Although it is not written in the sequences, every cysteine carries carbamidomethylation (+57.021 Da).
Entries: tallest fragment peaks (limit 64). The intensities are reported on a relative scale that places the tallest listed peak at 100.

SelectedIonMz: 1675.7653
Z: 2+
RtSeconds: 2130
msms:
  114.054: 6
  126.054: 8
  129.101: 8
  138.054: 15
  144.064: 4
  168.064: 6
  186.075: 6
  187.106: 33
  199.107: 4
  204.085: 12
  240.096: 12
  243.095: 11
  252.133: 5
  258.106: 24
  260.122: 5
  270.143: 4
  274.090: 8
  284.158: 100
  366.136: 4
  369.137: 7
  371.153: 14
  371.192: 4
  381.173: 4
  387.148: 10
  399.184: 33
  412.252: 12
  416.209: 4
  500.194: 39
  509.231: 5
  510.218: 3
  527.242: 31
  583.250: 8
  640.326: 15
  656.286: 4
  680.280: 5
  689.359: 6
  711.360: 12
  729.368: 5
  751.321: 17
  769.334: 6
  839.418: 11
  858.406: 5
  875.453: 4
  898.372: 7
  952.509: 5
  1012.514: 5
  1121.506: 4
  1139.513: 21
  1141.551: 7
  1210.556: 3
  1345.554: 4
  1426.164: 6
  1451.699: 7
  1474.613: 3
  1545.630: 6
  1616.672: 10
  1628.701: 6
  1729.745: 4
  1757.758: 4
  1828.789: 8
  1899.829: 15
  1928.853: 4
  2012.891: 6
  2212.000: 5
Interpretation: (ac)-AEQEPTAEQLAQIAAENEEDEHSVNYKPPA (firm, 99%)
PTMs: acetylation on the N-terminus
Molecular formula: C142H216N38O56
Monoisotopic mass: 3349.5222 Da
Precursor mass error: -1.8 ppm
Protein match: Rho GDP-dissociation inhibitor 1 (ARHGDIA, P52565)
Residues: 2-31
Species: Homo sapiens
Peak identities:
mz,ion
114.054,b1
187.106,y2
199.107,internal PT
240.096,internal EQ-H2O
243.095,b2
252.133,internal PTA-H2O
258.106,internal EQ
270.143,internal PTA
284.158,y3
369.137,internal EQE-H2O
371.153,b3
371.192,internal EQL
387.148,internal EQE
399.184,internal EPTA
412.252,y4
500.194,b4
527.242,internal PTAEQ
640.326,internal PTAEQL
680.280,b6-H2O
689.359,y6
751.321,b7-H2O
769.334,b7
875.453,y8
898.372,b8
1012.514,y9
1121.506,b10-H2O
1139.513,b10
1141.551,y10
1210.556,b11
1426.164,y26 2+
1451.699,b13
1628.701,y14
1757.758,y15
1828.789,y16
1899.829,y17
2012.891,y18
2212.000,y20

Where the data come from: Source species: Homo sapiens. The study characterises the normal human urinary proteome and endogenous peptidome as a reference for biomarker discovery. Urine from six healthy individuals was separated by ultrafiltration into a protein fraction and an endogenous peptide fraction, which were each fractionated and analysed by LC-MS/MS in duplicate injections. Conditions of this sample: material: urine; clinical group: healthy; extract: endogenous peptide fraction (ultrafiltrate); fraction: fraction 6; method: LC-MS/MS, Q Exactive. Fragmentation was done with HCD.